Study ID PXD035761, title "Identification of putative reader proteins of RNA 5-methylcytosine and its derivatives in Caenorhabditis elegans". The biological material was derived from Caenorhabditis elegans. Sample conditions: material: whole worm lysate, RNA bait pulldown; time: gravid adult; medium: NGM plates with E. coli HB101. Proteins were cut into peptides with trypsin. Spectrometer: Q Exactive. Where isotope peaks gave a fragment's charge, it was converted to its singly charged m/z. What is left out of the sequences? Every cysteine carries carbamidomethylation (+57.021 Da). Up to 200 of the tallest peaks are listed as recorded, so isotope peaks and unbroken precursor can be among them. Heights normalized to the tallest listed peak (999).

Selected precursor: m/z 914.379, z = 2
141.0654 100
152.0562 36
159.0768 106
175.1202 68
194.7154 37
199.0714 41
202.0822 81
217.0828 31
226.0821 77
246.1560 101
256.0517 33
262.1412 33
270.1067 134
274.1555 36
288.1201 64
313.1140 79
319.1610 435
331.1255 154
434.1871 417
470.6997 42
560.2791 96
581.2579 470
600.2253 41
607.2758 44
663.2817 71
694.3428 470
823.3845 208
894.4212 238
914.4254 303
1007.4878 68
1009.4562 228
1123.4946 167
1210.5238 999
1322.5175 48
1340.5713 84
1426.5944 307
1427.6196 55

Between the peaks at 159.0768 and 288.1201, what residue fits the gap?
Delta = 129.0433; match: glutamate (E) (residue mass 129.0426).

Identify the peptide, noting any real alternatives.
ASENSESNDAELFDGDK (confident)

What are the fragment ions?
| m/z | ion |
|---|---|
| 262.1412 | y2 |
| 319.1610 | y3 |
| 434.1871 | y4 |
| 581.2579 | y5 |
| 694.3428 | y6 |
| 823.3845 | y7 |
| 894.4212 | y8 |
| 1009.4562 | y9 |
| 1123.4946 | y10 |
| 1210.5238 | y11 |
| 1426.5944 | y13 |
| 159.0768 | b2 |
| 288.1201 | b3 |
| 141.0654 | b2-H2O |
| 270.1067 | b3-H2O |
| 600.2253 | b6-H2O |
| 199.0714 | internal SE-H2O |
| 202.0822 | internal NS |
| 217.0828 | internal SE |
| 313.1140 | internal SEN-H2O |
| 331.1255 | internal SEN |

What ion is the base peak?
The signal at m/z 1210.5238 is annotated y11: the last 11 residues (SNDAELFDGDK), charge 1+.

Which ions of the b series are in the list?
b2 and b3.